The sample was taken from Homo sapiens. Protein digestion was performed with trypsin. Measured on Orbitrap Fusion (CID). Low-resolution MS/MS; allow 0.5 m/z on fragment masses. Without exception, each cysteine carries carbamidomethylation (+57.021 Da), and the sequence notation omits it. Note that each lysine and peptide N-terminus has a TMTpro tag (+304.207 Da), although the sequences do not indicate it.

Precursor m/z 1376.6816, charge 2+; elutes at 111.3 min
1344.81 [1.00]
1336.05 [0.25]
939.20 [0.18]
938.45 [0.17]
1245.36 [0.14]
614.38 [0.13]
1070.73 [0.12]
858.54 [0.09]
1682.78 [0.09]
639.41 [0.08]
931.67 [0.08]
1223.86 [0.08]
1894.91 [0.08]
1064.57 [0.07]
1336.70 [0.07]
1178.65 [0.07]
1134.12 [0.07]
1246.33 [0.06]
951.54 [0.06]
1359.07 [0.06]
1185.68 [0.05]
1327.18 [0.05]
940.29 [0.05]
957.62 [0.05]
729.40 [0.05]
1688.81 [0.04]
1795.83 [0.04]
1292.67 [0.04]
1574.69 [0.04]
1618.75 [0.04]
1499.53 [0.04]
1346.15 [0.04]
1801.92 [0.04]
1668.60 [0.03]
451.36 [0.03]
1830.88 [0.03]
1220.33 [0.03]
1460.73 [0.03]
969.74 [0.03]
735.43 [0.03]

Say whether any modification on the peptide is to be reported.
The answer is yes: oxidation on M10.

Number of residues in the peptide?
18 residues long.

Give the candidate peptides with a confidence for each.
TSQNSELNNM[Oxidation]QDLVEDYK (prob. 0.99)

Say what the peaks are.
y1+ 451.36; y2+ 614.38; y3+ 729.40; b4+ 735.43; y4+ 858.54; b6+ 951.54; y5+ 957.62; b7+ 1064.57; y6+ 1070.73; b8+ 1178.65; y7+ 1185.68; b9+ 1292.67; y9+ 1460.73; y10+ 1574.69; b12+ 1682.78; y11+ 1688.81; b13+ 1795.83; y12+ 1801.92; b14+ 1894.91

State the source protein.
Keratin, type II cytoskeletal 2 epidermal (KRT2, P35908), residues 248 to 265.

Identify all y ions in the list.
y1, y2, y3, y4, y5, y6, y7, y9, y10, y11 and y12.